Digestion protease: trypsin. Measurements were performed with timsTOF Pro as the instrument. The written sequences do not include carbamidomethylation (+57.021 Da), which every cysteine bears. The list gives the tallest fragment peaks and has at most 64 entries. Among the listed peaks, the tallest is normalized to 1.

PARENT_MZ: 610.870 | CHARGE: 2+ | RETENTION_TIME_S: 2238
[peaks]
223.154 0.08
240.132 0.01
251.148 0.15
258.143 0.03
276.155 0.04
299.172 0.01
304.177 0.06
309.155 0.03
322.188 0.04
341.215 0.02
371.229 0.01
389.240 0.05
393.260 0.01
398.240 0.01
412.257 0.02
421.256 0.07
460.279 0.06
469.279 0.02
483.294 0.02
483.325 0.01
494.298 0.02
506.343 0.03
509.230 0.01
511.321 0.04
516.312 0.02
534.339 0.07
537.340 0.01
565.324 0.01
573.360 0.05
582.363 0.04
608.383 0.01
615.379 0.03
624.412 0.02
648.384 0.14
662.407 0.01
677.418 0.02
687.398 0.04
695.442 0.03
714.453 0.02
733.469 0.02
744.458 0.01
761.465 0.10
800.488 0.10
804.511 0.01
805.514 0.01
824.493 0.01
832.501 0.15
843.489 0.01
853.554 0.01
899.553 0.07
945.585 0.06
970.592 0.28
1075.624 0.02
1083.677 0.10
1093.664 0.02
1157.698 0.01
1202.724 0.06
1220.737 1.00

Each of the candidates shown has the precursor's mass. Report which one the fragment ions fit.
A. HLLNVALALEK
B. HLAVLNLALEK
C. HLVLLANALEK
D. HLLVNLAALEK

B

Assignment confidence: 0.99
Annotated peaks: {"223.154": "a2", "251.148": "b2", "258.143": "y2-H2O", "276.155": "y2", "299.172": "NLA internal", "304.177": "b3-H2O", "322.188": "b3", "341.215": "LNL internal", "371.229": "y3-H2O", "389.240": "y3", "393.260": "a4", "398.240": "AVLN internal", "412.257": "LNLA internal", "421.256": "b4", "460.279": "y4", "506.343": "a5", "534.339": "b5", "573.360": "y5", "648.384": "b6", "687.398": "y6", "733.469": "a7", "761.465": "b7", "800.488": "y7", "804.511": "a8", "805.514": "a8 M+1", "832.501": "b8", "899.553": "y8", "945.585": "b9", "970.592": "y9", "1083.677": "y10", "1220.737": "prec"}